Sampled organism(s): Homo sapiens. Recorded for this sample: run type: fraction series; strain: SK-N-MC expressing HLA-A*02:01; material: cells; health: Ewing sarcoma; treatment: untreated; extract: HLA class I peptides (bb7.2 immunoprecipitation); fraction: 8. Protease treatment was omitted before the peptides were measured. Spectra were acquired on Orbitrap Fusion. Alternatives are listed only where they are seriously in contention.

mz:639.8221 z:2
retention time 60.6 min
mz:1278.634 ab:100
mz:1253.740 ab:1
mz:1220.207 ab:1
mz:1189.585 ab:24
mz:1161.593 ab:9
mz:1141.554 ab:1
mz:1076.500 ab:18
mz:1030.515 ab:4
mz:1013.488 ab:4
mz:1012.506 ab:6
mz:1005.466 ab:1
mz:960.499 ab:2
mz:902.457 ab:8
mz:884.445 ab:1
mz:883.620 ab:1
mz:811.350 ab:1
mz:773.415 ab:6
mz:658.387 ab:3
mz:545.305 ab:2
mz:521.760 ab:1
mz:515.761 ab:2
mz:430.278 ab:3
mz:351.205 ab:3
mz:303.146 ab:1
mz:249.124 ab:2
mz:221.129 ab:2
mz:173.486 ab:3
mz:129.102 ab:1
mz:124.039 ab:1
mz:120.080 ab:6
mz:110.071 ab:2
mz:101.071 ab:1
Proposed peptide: FTQEDIDRAIA
Probability: 0.99
Modified residues: none | Elemental formula: C55H87N15O20 | Theoretical neutral mass: 1277.6252 Da | Mass error: +3.5 ppm | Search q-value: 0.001 | Source protein: Small ribosomal subunit protein uS9m (MRPS9, P82933) | Organism: Homo sapiens | Measured neutral mass: 1277.630 Da | Order not shown by the fragments: F1-T2
Fragment ions:
ion	m/z
Imm-Q	101.071
Imm-F	120.080
a(2)	221.129
b(2)	249.124
y(4)	430.278
y(9)^2+	515.761
y(5)	545.305
y(6)	658.387
y(7)	773.415
y(8)-18	884.445
y(8)	902.457
b(8)	1005.466
y(9)-18	1012.506
y(9)-17	1013.488
y(9)	1030.515
b(9)	1076.500
a(10)	1161.593
b(10)	1189.585
prec	1278.634